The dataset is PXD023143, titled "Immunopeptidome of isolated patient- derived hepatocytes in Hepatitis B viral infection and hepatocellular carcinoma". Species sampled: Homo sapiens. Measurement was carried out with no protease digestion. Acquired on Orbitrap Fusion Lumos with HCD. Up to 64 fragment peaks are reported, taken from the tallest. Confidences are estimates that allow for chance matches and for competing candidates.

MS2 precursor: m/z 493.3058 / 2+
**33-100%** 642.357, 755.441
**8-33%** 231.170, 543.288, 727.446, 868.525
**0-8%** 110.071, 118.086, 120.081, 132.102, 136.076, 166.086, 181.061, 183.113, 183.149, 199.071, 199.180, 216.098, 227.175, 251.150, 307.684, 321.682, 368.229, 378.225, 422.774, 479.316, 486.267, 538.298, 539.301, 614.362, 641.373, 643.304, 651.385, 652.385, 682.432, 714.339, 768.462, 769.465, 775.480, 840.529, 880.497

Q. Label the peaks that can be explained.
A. 118.086 = y1, 231.170 = y2, 486.267 = b4, 543.288 = b5, 642.357 = b6, 321.682 = b6²⁺, 755.441 = b7, 378.225 = b7²⁺, 868.525 = b8, 614.362 = a6, 727.446 = a7, 840.529 = a8, 199.180 = internal LI-CO, 227.175 = internal LI

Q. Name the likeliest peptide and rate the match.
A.
1) RTVEGVLIV (almost certain)

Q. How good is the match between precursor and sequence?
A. Error +0.3 ppm vs. calculated m/z 493.3057.

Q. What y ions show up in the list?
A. y1 and y2.

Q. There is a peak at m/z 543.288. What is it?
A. mz=543.288; ion=b5; description=the first 5 residues (RTVEG), charge 1+